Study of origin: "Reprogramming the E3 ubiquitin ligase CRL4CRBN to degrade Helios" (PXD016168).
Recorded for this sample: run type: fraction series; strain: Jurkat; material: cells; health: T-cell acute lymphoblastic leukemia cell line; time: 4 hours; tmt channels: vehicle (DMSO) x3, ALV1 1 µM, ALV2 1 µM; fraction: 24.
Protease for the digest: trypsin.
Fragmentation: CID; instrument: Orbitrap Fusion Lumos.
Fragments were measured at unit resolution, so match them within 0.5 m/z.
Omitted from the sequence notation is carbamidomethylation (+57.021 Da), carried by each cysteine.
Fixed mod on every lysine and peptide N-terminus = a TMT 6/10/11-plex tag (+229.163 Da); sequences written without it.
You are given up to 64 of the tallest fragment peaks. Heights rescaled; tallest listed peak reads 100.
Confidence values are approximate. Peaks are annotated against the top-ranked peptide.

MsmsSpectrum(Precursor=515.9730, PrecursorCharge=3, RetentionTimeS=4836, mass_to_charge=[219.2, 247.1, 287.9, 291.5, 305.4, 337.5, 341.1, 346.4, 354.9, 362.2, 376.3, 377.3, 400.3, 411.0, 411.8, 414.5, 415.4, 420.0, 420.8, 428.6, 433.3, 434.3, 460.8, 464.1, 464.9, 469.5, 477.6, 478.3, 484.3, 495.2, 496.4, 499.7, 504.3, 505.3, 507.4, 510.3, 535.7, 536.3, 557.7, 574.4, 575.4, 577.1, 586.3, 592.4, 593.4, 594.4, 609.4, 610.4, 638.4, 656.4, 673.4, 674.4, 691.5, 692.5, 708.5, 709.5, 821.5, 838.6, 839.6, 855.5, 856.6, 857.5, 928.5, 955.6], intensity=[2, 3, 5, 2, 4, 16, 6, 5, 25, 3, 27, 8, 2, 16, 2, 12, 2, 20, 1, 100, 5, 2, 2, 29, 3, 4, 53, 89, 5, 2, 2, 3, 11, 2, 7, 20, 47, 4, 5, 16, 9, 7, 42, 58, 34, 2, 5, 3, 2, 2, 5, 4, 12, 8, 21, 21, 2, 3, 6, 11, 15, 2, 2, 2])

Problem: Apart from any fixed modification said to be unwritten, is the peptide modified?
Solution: No modifications to list.

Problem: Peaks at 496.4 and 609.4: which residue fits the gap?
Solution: The spacing comes out at 113.0. That corresponds to leucine or isoleucine (L/I), residue mass 113.1.

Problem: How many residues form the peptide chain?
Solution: Peptide length = 9 residues.

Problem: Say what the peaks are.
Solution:
  376.3 y(1)
  592.4 y(3)
  691.5 y(4)
  838.6 y(5)
  420.0 y(5)²⁺
  496.4 b(2)
  609.4 b(3)
  305.4 b(3)²⁺
  708.5 b(4)
  354.9 b(4)²⁺
  855.5 b(5)
  428.6 b(5)²⁺
  535.7 b(7)²⁺
  586.3 b(8)²⁺
  574.4 y(3)-H2O
  673.4 y(4)-H2O
  337.5 y(4)-H2O²⁺
  821.5 y(5)-NH3
  411.0 y(5)-H2O²⁺
  477.6 b(6)²⁺ or y(2)
  510.3 prec-H2O³⁺
  377.3 y(1) 13C

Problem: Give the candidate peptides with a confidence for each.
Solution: {"HELVFVDTK": 0.99}

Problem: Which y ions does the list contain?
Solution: y1, y3, y4 and y5.

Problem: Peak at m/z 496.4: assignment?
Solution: m/z 496.4 represents b(2), namely the first 2 residues (HE), charge 1+.